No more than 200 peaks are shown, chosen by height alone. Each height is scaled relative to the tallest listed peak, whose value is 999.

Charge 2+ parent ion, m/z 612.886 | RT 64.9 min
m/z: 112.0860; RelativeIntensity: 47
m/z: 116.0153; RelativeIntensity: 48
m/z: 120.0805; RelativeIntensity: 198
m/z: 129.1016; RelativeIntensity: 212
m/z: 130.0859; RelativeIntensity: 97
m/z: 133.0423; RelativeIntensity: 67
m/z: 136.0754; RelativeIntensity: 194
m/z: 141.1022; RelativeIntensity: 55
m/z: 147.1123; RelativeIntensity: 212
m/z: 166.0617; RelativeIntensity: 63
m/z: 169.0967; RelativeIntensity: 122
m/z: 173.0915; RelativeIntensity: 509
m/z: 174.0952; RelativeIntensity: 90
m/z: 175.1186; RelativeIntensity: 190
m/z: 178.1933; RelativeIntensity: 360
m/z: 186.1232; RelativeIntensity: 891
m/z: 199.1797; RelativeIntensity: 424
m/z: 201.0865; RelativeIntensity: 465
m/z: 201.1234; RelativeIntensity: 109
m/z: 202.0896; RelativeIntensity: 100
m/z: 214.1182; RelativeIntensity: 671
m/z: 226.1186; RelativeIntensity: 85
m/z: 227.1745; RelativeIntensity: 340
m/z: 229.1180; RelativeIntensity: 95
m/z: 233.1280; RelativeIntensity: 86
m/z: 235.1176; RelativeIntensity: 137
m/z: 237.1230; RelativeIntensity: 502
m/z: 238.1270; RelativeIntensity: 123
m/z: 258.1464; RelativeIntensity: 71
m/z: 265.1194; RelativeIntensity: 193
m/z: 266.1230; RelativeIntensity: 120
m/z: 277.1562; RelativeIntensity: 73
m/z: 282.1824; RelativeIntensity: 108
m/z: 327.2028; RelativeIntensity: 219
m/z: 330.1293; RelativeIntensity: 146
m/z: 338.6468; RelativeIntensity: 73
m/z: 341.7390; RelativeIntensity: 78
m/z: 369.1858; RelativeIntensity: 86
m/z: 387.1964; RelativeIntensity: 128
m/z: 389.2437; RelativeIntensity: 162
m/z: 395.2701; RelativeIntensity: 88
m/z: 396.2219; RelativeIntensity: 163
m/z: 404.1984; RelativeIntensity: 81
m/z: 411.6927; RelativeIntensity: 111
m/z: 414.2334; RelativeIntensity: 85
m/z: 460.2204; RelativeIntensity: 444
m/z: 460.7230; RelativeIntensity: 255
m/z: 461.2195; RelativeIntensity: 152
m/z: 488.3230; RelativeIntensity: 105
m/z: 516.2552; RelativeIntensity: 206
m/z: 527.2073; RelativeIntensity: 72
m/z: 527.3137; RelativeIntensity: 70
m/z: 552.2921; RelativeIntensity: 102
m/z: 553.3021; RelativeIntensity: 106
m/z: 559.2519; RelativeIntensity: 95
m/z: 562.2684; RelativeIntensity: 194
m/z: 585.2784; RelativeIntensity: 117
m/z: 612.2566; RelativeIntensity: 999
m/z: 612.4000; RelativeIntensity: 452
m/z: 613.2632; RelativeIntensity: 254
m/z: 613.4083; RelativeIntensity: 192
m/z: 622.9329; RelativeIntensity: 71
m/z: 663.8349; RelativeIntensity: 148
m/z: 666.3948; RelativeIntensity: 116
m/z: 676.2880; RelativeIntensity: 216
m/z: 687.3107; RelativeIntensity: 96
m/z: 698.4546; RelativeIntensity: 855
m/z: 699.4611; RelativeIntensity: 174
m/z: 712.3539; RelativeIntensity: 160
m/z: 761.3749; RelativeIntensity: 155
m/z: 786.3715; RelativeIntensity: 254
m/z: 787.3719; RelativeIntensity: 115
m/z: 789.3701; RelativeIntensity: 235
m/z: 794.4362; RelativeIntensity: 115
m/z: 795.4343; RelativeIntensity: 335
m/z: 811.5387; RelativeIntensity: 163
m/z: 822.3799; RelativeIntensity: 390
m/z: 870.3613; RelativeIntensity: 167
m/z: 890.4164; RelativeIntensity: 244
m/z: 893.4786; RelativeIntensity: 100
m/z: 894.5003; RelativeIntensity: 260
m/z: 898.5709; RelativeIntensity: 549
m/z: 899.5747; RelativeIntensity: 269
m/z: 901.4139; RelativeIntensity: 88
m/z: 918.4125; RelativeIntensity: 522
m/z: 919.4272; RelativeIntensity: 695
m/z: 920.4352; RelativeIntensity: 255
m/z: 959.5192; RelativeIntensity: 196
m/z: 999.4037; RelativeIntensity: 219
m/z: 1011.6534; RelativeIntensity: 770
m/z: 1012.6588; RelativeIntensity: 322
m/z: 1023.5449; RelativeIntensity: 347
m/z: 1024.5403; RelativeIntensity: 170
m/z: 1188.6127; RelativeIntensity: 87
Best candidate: NVLSLPIVNKK 0.99
Chemical formula: C56H101N15O15 | Intensity explained: 28% | Neutral mass: 1223.757 Da | Residues whose order the peaks leave open: N1-V2, P6-I7, V8-K10
Interpreted peaks: 129.1016 -> y1-H2O+, 130.0859 -> y1-NH3+, 147.1123 -> y1+, 186.1232 -> a2+, 214.1182 -> b2+, 327.2028 -> b3+, 396.2219 -> b4-H2O+, 414.2334 -> b4+, 488.3230 -> y4+, 527.3137 -> b5+, 698.4546 -> y6+, 699.4611 -> y6+ isotope, 811.5387 -> y7+, 898.5709 -> y8+, 899.5747 -> y8+ isotope, 1011.6534 -> y9+, 1012.6588 -> y9+ isotope

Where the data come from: Sample origin: Homo sapiens. Digestion of the proteins employed trypsin. Instrument | Orbitrap Fusion Lumos.